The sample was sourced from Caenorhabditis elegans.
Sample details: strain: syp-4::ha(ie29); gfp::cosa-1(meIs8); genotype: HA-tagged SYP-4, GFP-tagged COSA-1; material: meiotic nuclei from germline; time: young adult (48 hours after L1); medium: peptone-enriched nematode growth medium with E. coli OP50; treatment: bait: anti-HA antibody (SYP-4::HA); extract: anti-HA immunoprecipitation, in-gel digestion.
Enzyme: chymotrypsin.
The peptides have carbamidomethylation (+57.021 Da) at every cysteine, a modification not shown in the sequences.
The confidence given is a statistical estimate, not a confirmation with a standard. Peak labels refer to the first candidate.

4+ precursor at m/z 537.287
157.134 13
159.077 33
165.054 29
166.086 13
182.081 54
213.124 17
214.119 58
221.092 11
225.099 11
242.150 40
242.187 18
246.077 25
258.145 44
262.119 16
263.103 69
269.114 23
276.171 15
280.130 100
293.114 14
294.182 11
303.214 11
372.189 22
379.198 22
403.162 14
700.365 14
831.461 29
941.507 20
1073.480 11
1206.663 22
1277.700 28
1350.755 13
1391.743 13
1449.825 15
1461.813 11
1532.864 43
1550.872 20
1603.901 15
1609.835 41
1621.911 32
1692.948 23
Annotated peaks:
182.081 → y1 +Y
269.114 → y2 +S
1350.755 → b13
1449.825 → b14 +V
1550.872 → b15 +T
1621.911 → b16 +A
1692.948 → b17 +A
1532.864 → b15-H2O
1603.901 → b16-H2O
258.145 → internal-GTV
Rank 1: SSLKPAFVKPHGTVTAANASY, good, 90%
Modifications: none; Elemental formula: C97H152N26O29; Share of listed intensity explained: 27%; Bonds covered: 7 of 20; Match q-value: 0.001; Neutral mass: 2145.119 Da